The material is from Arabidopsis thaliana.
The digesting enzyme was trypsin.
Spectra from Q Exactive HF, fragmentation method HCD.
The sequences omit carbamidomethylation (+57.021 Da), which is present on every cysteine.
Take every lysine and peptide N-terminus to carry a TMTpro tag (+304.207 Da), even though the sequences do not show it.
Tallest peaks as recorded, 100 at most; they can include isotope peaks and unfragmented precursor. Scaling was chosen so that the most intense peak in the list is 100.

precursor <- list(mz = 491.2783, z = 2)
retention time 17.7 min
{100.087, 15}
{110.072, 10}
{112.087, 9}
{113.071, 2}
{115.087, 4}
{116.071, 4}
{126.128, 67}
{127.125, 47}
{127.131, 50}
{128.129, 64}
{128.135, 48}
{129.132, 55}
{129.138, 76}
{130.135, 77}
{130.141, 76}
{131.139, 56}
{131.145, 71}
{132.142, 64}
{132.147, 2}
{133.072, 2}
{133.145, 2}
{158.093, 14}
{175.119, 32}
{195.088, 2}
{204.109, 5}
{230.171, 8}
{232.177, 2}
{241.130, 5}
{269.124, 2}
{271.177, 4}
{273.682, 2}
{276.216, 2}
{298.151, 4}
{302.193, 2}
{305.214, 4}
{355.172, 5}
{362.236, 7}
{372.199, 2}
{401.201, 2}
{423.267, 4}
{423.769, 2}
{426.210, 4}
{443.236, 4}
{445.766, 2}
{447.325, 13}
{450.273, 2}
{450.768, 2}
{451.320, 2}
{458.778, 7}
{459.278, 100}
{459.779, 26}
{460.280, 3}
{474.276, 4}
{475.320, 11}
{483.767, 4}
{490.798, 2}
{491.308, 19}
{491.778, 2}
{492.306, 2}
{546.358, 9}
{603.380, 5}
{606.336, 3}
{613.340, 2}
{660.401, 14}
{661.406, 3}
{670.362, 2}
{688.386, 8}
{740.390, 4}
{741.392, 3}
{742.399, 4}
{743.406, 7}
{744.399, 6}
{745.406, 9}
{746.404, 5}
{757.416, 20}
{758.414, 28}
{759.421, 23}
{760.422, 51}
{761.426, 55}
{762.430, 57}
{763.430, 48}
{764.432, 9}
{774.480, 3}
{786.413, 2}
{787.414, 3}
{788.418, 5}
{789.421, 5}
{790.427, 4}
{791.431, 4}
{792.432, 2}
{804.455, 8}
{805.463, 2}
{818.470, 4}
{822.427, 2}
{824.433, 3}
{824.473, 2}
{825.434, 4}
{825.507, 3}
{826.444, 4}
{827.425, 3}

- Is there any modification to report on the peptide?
  Yes, list oxidation on M6.

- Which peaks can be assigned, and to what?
  m/z 459.278: prec-64(2+)
m/z 130.135: tag reporter
m/z 130.141: tag reporter
m/z 129.138: tag reporter
m/z 131.145: tag reporter
m/z 126.128: tag reporter
m/z 128.129: tag reporter
m/z 132.142: tag reporter
m/z 131.139: tag reporter
m/z 129.132: tag reporter
m/z 127.131: tag reporter
m/z 128.135: tag reporter
m/z 127.125: tag reporter
m/z 175.119: y1
m/z 459.779: prec-64(2+) M+1
m/z 158.093: y1-17
m/z 660.401: b5
m/z 447.325: a2
m/z 475.320: b2
m/z 112.087: R-17 immonium
m/z 546.358: b3
m/z 362.236: b1
m/z 603.380: b4
m/z 305.214: cleaved tag
m/z 443.236: y5-64
m/z 460.280: prec-64(2+) M+2
m/z 661.406: b5 M+1
m/z 372.199: y4-64
m/z 132.147: tag reporter
m/z 133.145: tag reporter

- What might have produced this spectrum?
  {"GIAGGM[+15.9949]R": "99%"}

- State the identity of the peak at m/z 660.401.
  The peak at m/z 660.401 is the ion b5, which here means the first 5 residues (GIAGG), charge 1+.

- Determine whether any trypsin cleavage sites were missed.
  No missed sites.